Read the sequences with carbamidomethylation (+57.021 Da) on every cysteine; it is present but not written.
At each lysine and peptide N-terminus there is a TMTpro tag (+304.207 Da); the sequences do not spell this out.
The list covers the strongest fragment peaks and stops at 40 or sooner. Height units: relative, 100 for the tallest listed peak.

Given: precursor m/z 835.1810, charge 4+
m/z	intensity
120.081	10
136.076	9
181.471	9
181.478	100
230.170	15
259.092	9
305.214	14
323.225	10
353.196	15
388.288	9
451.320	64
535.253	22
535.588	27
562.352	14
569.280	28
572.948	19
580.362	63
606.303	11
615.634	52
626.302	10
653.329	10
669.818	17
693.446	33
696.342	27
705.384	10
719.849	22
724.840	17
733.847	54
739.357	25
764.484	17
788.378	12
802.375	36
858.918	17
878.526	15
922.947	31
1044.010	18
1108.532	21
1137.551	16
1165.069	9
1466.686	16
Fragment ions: 451.320 is y1 +K; 580.362 is y2 +E; 693.446 is y3 +L; 764.484 is y4 +A; 878.526 is y5 +N; 705.384 is b3 +RED; 353.196 is b3^2; 1137.551 is b7; 569.280 is b7^2; 626.302 is b8^2 +N; 669.818 is b9^2 +S; 1466.686 is b10 +Q; 733.847 is b10^2; 802.375 is b11^2 +H; 535.253 is b11^3; 858.918 is b12^2 +L; 572.948 is b12^3; 922.947 is b13^2 +Q; 615.634 is b13^3; 653.329 is b14^3 +I; 1044.010 is b15^2 +E; 696.342 is b15^3; 1108.532 is b16^2 +E; 739.357 is b16^3; 1165.069 is b17^2 +L; 562.352 is y2-18; 724.840 is b10-18^2; 259.092 is EE internal; 305.214 is tag ion; 535.588 is b11^3 M+1
Top hit: REDSMVDNSQHLQIEELMNALEK
Conf.: secure, 99%
Molecular formula: C128[13C]14H235N35[15N]4O48S2
Monoisotopic mass: 3336.6939 Da
Precursor error: +0.3 ppm
Bond coverage: 17 of 22
Species: Mus musculus
Order not shown by the fragments: R1-D3, S4-D7

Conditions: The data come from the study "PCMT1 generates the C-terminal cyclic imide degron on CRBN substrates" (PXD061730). The study covers Homo sapiens and Mus musculus. Proteins were proteolysed with trypsin. Instrument = Orbitrap Eclipse; fragmentation = HCD.